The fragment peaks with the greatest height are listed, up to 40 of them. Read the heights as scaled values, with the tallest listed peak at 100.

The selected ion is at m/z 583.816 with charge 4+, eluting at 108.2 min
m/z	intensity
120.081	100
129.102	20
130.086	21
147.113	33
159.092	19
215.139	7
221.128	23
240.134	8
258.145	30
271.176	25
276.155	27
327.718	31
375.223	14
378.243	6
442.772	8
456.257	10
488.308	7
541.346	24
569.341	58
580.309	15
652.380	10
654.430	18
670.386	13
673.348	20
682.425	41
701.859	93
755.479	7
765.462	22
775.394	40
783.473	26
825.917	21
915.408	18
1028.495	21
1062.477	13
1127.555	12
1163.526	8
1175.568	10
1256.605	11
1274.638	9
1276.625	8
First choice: IERGLLTFGWARWEEIVEK
Match probability: 0.99
Other contenders: none close
Modifications: none; Chemical formula: C109H166N28O29; Monoisotopic mass: 2331.2376 Da; Matched intensity: 74%; Backbone bonds with an ion: 11 of 18; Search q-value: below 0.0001; From protein: Chromodomain-helicase-DNA-binding protein 7 (LOC113501251, A0A7E5WBN9); Taxon: Trichoplusia ni; Order taken from the database: I1-G4, A11-E15
Peak labels:
- 147.113: y1
- 276.155: y2
- 375.223: y3
- 488.308: y4
- 580.309: y9²⁺
- 673.348: y10²⁺
- 701.859: y11²⁺
- 775.394: y12²⁺
- 825.917: y13²⁺
- 456.257: b4
- 569.341: b5
- 682.425: b6
- 783.473: b7
- 129.102: y1-H2O
- 130.086: y1-NH3
- 258.145: y2-H2O
- 765.462: b7-H2O
- 215.139: a2
- 541.346: a5
- 654.430: a6
- 755.479: a7
- 120.081: imm. F
- 159.092: imm. W

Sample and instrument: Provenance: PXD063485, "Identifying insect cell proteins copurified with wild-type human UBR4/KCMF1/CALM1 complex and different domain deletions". Sampled organism(s): Trichoplusia ni. Recorded for this sample: strain: High Five cells; material: purified recombinant human UBR4/KCMF1/CALM1 complex with copurified insect proteins; extract: HisTrap affinity and size-exclusion purification. Proteolysis: trypsin. Acquisition: HCD on Orbitrap Exploris 480.